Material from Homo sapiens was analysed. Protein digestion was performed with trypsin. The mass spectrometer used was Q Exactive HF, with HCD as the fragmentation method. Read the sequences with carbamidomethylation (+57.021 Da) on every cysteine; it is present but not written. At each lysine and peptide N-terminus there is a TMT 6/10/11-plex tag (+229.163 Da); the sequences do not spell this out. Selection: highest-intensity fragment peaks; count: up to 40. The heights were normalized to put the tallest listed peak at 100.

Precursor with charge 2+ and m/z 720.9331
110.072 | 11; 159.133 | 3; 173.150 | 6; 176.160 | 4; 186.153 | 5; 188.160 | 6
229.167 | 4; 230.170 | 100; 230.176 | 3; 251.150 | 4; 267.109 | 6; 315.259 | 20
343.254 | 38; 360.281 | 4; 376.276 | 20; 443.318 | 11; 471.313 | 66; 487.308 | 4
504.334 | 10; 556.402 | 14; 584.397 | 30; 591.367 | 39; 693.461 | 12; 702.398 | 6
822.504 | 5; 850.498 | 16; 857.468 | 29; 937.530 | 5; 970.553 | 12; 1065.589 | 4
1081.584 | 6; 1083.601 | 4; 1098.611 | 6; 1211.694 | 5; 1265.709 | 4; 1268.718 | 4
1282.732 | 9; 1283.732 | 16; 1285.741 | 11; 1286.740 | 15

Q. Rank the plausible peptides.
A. LQLHESQK (99%)

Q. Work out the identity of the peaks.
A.
376.276  y1
504.334  y2
591.367  y3
857.468  y5
970.553  y6
1098.611  y7
343.254  b1
471.313  b2
584.397  b3
850.498  b5
937.530  b6
1065.589  b7
487.308  y2-NH3
702.398  y4-H2O
1081.584  y7-NH3
315.259  a1
443.318  a2
556.402  a3
822.504  a5
251.150  int. LH
267.109  int. HE
110.072  immonium H
230.170  whole tag

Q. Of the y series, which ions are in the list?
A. y1, y2, y3, y5, y6 and y7.

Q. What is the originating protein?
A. Src substrate cortactin (CTTN, Q14247), residues 256 to 263.

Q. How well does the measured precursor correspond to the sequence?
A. +1.0 ppm, based on a calculated m/z of 720.9324.

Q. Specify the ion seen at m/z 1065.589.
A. m/z 1065.589 is identified as b7, representing the first 7 residues (LQLHESQ), charge 1+.